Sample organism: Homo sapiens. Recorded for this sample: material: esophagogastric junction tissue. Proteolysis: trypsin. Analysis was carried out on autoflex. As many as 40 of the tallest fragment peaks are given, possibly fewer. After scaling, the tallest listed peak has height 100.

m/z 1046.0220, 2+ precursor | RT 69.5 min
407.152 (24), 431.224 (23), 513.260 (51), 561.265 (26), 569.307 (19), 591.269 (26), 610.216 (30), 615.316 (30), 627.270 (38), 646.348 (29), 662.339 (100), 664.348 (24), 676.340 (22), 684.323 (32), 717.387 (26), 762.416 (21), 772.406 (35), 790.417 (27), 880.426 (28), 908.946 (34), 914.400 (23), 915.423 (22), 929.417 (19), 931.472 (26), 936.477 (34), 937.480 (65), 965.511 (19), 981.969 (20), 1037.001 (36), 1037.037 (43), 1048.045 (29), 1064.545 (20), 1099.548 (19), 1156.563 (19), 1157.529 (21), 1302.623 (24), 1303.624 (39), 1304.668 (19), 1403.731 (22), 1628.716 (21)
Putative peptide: LYGADGLVFGALTEDGHIDK [90%]
Elemental formula: C94H143N23O31 | Theoretical neutral mass: 2090.0320 Da | Mass error: -1.2 ppm | Intensity explained: 16% | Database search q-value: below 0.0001 | Order not shown by the fragments: L1-V8, G10-A11, T13-E14, G16-K20
Interpreted peaks: 1037.001 = precursor-H2O++ | 936.477 = b9 | 684.323 = y6 | 1302.623 = y12 | 914.400 = y8 | 1064.545 = b11 | 569.307 = y5